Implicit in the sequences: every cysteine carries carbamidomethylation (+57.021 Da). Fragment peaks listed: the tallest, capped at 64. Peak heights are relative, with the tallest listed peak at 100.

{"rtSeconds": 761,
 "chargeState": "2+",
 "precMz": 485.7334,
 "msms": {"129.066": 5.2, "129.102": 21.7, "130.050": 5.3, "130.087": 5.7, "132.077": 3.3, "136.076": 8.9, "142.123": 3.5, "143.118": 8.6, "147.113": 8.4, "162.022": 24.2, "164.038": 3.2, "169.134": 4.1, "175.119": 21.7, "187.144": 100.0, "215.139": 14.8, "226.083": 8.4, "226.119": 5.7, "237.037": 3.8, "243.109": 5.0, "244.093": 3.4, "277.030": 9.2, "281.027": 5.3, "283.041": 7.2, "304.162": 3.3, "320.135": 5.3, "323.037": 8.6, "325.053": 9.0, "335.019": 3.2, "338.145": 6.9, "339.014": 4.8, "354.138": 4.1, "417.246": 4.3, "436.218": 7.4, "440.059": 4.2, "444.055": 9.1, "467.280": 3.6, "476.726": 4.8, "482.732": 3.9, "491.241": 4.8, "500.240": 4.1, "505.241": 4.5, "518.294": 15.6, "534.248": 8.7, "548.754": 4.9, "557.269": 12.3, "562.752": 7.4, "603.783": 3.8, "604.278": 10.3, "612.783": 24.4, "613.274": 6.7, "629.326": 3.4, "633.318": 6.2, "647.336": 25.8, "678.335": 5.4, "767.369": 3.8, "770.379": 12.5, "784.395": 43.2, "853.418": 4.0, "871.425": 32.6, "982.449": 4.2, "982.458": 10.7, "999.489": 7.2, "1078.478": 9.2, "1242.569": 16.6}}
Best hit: EAHDIETR
Est. probability: 90%
Next best: none found
Mods: none
Chemical formula: C39H63N13O16
Monoisotopic mass: 969.4516 Da
Error: +0.7 ppm
Intensity explained: 11%
Backbone bonds with an ion: 4 of 7
Source protein: PX domain-containing protein 1 (PXDC1, Q5TGL8)
Location: 92-99
Species: Homo sapiens
Precursor neutral mass: 969.452 Da
Residues the ladder does not order: E1-A2, I5-T7
Explained peaks: y1 at 175.12, b3-H2O at 320.14, b3 at 338.15, parent-H2O²⁺ at 476.73, y4 at 518.29, y5 at 633.32, y6 at 770.38

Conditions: The sample analysed here came from Homo sapiens. Conditions of this sample: material: laser-microdissected glomeruli (FFPE kidney biopsy). Cleaved with trypsin.